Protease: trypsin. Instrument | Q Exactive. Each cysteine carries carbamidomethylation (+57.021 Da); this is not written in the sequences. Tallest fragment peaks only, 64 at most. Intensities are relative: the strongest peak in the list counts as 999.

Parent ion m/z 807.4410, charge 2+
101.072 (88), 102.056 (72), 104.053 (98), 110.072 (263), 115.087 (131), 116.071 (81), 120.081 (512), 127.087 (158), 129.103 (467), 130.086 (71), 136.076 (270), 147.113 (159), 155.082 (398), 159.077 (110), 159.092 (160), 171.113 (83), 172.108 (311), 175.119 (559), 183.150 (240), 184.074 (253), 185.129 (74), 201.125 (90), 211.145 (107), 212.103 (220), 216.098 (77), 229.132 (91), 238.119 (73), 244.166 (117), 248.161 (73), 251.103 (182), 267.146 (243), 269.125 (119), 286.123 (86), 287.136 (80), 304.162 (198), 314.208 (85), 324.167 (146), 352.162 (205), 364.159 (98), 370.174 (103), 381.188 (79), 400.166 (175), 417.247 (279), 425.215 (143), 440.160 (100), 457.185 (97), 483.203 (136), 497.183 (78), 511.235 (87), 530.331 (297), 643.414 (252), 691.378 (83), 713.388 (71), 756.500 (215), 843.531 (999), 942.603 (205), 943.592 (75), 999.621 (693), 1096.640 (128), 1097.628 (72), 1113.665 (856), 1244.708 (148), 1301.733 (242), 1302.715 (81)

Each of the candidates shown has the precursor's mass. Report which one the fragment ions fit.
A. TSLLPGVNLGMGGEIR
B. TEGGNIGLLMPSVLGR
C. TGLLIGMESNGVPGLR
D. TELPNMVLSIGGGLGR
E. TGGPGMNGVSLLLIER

TGGPGMNGVSLLLIER, candidate E. Ion types: b and y; matched: 3 for A, 1 for B, 2 for C, 1 for D and 15 for E.

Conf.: 99%
Matched peaks:
y7: 843.531
y10: 1113.665
y9: 999.621
y1: 175.119
internal GP: 155.082
y4: 530.331
y3: 417.247
y5: 643.414
y12: 1301.733
internal GGP: 212.103
y6: 756.500
b5-H2O: 352.162
y8: 942.603
y2: 304.162
internal PGMN: 400.166
internal GP-CO: 127.087
y11: 1244.708
b6-H2O: 483.203
y10-NH3: 1096.640
internal GGPG: 269.125
b2: 159.077
b5: 370.174
immonium M: 104.053
internal PGMNG: 457.185
internal SL: 201.125
internal PGM: 286.123
internal SLL: 314.208
y13-NH3++: 691.378
y2-NH3: 287.136
b3: 216.098
immonium E: 102.056